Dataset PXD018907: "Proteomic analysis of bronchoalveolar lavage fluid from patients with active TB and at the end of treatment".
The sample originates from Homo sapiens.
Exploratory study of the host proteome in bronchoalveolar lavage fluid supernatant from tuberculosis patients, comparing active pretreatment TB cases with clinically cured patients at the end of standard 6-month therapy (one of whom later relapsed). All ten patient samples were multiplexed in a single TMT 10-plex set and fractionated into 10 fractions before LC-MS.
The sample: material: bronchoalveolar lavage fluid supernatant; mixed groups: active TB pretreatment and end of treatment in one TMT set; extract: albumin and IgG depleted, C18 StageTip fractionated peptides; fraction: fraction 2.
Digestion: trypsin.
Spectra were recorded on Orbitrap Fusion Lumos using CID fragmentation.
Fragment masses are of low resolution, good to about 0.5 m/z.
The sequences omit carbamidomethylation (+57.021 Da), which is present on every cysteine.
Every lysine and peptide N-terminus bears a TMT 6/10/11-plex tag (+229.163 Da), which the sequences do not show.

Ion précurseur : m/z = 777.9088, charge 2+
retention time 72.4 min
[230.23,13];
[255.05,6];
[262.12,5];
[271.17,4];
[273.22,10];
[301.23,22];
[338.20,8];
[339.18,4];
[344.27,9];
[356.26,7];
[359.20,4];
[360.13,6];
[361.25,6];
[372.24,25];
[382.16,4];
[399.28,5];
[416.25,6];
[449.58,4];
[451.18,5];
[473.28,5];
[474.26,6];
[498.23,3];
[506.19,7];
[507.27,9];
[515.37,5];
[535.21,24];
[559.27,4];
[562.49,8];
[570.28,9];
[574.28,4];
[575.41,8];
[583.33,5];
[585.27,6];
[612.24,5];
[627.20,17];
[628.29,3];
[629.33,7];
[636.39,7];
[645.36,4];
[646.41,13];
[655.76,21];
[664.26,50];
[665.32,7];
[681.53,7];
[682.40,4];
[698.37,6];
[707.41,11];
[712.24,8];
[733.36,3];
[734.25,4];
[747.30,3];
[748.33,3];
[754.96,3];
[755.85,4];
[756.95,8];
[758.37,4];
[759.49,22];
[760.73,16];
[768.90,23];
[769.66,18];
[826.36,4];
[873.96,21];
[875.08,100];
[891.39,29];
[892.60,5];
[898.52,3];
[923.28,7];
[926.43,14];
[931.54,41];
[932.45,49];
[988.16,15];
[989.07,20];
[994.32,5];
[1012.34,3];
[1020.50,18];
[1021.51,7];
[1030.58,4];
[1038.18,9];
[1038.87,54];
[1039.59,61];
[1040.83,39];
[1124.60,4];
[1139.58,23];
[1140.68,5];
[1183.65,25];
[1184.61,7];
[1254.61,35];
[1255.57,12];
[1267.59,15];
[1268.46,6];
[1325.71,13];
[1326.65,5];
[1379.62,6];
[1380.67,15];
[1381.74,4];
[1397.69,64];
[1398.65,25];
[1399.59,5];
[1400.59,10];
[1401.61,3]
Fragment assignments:
271.17 → y2-NH3+
273.22 → a1+
301.23 → b1+
344.27 → a2+
372.24 → b2+
399.28 → y3-NH3+
416.25 → y3+
498.23 → y4-NH3+
507.27 → a3+
515.37 → y4+
535.21 → b3+
629.33 → y5+
636.39 → a4+
646.41 → b4-H2O+
664.26 → b4+
665.32 → b4+ 13C
759.49 → y6-NH3+
768.90 → parent-H2O++
891.39 → y7+
926.43 → b6+
1020.50 → y8+
1021.51 → y8+ 13C
1139.58 → b8+
1140.68 → b8+ 13C
1183.65 → y9+
1184.61 → y9+ 13C
1254.61 → y10+
1255.57 → y10+ 13C
1267.59 → b9+
1268.46 → b9+ 13C
1380.67 → b10+
1381.74 → b10+ 13C
Candidate peptides:
#1 AAYEDFNVQLR (confidence 99%)
Mods: only the fixed ones
Elemental formula: C67[13C]4H108N17[15N]O21
Protein's organism: Homo sapiens
Measured neutral mass: 1553.803 Da
Order taken from the database: D5-F6